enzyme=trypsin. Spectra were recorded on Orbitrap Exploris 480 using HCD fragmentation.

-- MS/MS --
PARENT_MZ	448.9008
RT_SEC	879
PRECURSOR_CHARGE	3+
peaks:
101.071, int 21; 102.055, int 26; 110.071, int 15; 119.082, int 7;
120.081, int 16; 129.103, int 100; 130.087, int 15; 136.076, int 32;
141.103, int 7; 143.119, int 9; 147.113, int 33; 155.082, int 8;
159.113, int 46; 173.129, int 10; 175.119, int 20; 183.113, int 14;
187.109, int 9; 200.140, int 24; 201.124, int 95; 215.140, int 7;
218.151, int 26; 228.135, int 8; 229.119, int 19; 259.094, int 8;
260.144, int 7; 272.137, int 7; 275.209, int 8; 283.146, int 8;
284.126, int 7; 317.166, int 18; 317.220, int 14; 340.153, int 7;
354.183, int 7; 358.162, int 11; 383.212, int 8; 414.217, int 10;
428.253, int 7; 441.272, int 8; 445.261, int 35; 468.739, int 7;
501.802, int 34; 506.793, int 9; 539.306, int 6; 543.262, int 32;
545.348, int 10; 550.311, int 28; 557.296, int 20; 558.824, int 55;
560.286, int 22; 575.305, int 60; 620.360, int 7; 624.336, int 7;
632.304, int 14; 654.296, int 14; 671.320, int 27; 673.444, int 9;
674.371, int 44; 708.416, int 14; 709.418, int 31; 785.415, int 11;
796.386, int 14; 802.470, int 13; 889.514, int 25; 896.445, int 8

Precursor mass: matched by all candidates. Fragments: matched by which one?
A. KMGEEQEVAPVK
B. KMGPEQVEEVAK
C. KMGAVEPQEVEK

Option B.

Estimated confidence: 99%
Fragment assignments:
101.071	Q immonium
102.055	E immonium
129.103	y1-H2O
130.087	y1-NH3
147.113	y1
159.113	y3^2
200.140	y2-H2O
201.124	y2-NH3
218.151	y2
260.144	b2
272.137	b5^2
284.126	GPE internal
317.166	b3
317.220	y3
340.153	VEE-H2O internal
358.162	VEE internal
414.217	b4
428.253	y4-H2O
543.262	b5
557.296	y5-H2O
575.305	y5
654.296	b6-NH3
671.320	b6
674.371	y6